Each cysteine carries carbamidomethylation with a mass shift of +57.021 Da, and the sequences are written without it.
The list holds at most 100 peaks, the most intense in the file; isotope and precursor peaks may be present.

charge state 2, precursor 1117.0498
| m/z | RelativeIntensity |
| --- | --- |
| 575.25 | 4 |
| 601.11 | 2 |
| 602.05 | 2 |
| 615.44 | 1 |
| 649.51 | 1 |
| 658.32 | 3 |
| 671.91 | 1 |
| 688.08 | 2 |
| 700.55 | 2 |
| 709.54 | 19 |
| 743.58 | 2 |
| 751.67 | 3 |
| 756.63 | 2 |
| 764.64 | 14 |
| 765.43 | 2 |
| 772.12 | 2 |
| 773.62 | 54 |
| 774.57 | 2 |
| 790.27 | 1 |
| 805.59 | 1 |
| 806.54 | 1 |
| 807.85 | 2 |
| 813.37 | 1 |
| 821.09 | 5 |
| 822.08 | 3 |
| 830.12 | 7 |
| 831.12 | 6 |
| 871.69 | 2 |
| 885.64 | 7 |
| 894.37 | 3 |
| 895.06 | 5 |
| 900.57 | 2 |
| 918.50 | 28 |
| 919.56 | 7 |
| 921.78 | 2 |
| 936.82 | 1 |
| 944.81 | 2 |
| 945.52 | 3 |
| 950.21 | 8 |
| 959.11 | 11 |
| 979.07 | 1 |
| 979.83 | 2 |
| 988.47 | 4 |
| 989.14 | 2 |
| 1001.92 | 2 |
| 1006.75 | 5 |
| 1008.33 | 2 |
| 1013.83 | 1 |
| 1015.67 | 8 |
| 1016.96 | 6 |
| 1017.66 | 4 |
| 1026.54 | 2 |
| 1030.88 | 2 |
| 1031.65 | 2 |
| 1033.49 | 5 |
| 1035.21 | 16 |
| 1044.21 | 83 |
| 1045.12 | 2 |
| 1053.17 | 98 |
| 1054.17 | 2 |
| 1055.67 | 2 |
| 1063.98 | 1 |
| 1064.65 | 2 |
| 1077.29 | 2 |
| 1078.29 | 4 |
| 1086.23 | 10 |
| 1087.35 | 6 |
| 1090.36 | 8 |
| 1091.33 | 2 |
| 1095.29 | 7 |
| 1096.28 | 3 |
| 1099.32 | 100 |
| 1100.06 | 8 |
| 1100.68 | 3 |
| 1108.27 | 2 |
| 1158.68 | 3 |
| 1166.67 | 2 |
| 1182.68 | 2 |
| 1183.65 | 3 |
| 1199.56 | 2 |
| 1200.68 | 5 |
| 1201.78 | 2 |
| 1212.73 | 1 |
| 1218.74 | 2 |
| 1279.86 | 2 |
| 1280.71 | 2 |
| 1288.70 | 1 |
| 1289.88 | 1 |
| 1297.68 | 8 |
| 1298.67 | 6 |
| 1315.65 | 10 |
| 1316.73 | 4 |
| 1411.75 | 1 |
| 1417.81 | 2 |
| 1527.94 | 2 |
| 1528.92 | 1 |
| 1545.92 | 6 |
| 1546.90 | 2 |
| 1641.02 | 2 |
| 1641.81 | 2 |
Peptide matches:
* EAGVSEDTRVRDLTEEELGK, 0.99
PTMs: none | Chemical formula: C91H153N27O38 | Mass error: -0.9 ppm | Protein: Small ribosomal subunit protein uS13 (rpsM, P20282) | Protein's organism: Bacillus subtilis | Measured neutral mass: 2232.085 Da
Annotated peaks: 575.25 -> y5, 764.64 -> y13-H2O^2, 773.62 -> y13^2, 918.50 -> y8, 919.56 -> y8 iso1, 945.52 -> b9, 950.21 -> b17-H2O^2, 959.11 -> b17^2, 1033.49 -> y9, 1035.21 -> b19-H2O^2, 1044.21 -> b19^2, 1182.68 -> b11-H2O, 1183.65 -> b11-NH3, 1200.68 -> b11, 1201.78 -> b11 iso1, 1297.68 -> b12-H2O, 1315.65 -> b12, 1316.73 -> b12 iso1, 1545.92 -> y13, 1546.90 -> y13 iso1

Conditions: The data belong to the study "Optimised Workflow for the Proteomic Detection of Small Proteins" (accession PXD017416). The biological source of the sample is Bacillus subtilis subsp. subtilis str. 168. The sample: strain: 168 trp+; material: cells (intracellular proteins); extract: Lys-C digest; method: LTQ Orbitrap Elite, CID. Precursors were fragmented using CID. The fragment scans are low resolution (about ±0.5 m/z).